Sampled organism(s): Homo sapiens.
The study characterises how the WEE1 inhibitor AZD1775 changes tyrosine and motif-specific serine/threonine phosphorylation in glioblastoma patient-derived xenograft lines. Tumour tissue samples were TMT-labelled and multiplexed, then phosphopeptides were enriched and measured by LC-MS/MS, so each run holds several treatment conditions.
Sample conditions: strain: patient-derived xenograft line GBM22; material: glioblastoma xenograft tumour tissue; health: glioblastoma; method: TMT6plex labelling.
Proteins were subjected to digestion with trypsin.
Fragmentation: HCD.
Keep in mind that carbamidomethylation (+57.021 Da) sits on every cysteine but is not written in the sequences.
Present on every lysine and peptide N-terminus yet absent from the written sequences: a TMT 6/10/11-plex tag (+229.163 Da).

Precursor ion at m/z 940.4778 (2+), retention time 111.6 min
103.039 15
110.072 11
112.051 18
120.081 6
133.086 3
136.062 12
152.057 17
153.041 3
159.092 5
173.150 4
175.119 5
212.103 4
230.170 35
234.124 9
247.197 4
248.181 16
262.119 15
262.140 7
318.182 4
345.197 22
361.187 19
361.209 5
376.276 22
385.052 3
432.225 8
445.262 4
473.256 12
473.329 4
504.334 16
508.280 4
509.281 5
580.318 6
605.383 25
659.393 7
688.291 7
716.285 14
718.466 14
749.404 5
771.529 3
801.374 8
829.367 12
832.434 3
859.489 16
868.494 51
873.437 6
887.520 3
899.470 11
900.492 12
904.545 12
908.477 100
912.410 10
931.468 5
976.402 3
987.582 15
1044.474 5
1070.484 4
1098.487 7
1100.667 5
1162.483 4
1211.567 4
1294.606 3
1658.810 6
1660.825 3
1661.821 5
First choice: DQY(+79.97)LM(+15.99)WLTQK (prob. 99%)
Modified residues: phosphorylation on Y3 and oxidation on M5
Elemental formula: C77[13C]8H133N16[15N]2O25PS
Theoretical neutral mass: 1878.9357 Da
Matched intensity: 51%
Bond coverage: 9 of 9
Protein: Phosphatidylinositol 3-kinase regulatory subunit alpha (PIK3R1, P27986)
Species: Homo sapiens
Measured neutral mass: 1878.941 Da
Order taken from the database: none
Annotated peaks:
376.276 → y1
504.334 → y2
605.383 → y3
718.466 → y4
904.545 → y5
345.197 → b1
473.256 → b2
716.285 → b3
829.367 → b4
976.402 → b5
1162.483 → b6
887.520 → y5-NH3
987.582 → y6-CH4SO
1100.667 → y7-CH4SO
912.410 → b5-CH4SO
1098.487 → b6-CH4SO
1211.567 → b7-CH4SO
445.262 → a2
688.291 → a3
801.374 → a4
908.477 → precursor-CH4SO²⁺
931.468 → precursor-H2O²⁺
159.092 → W immonium
230.170 → whole tag